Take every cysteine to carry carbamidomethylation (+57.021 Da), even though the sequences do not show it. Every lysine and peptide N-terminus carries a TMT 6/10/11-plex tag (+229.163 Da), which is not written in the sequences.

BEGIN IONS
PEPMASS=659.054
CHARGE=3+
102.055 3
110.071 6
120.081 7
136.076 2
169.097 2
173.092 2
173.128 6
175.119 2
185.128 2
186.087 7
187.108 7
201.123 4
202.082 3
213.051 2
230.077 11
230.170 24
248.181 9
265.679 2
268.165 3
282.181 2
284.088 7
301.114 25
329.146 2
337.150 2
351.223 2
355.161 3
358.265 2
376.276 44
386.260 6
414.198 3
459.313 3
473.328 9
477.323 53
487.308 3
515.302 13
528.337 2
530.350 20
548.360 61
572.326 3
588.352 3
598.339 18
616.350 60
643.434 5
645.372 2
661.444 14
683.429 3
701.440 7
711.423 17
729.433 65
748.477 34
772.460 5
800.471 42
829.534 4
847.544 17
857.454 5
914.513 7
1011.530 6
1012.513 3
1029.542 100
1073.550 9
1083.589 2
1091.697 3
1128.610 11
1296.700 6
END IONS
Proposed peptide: GVETIANDVVSLATK
Conf.: 0.99
Calculated monoisotopic mass: 1974.1403 Da
Share of listed intensity explained: 89%
Backbone bonds with an ion: 13 of 14
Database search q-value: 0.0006
From protein: Dihydrolipoyllysine-residue acetyltransferase component of pyruvate dehydrogenase complex, mitochondrial (DLAT, P10515)
Taxon: Homo sapiens
Neutral mass: 1974.140 Da
Stretches of unproven order: G1-V2
Assigned peaks: 102.055: imm(E); 169.097: VS-H2O internal; 173.092: AT internal; 173.128: SL-CO internal; 185.128: IA internal; 186.087: AN internal; 187.108: VS internal; 201.123: SL internal; 202.082: ND-CO internal; 230.077: ND internal; 230.170: tag ion; 265.679: y3-H2O²⁺; 301.114: AND internal; 329.146: NDV internal; 358.265: a2; 376.276: y1; 386.260: b2; 414.198: IAND internal; 459.313: y2-H2O; 477.323: y2; 487.308: a3; 515.302: b3; 530.350: y3-H2O; 548.360: y3; 588.352: a4; 598.339: b4-H2O; 616.350: b4; 643.434: y4-H2O; 661.444: y4; 701.440: a5; 711.423: b5-H2O; 729.433: b5; 748.477: y5; 800.471: b6; 829.534: y6-H2O; 847.544: y6; 914.513: b7; 1011.530: b8-H2O; 1012.513: b8-NH3; 1029.542: b8; 1128.610: b9; 1296.700: b11-H2O

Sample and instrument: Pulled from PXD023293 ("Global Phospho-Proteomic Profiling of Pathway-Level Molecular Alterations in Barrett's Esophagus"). Material from Homo sapiens was analysed. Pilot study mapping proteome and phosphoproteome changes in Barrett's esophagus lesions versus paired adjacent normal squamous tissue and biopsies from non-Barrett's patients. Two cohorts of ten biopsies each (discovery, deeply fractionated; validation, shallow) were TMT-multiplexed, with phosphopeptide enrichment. The sample: material: esophageal biopsy; multiplexed: Barrett's esophagus, paired adjacent normal and non-Barrett's control biopsies. Cleaved with trypsin. Acquired on Q Exactive HF-X. Peaks come from MaxQuant's processed lists, in which most multiply charged fragments are given as 1+.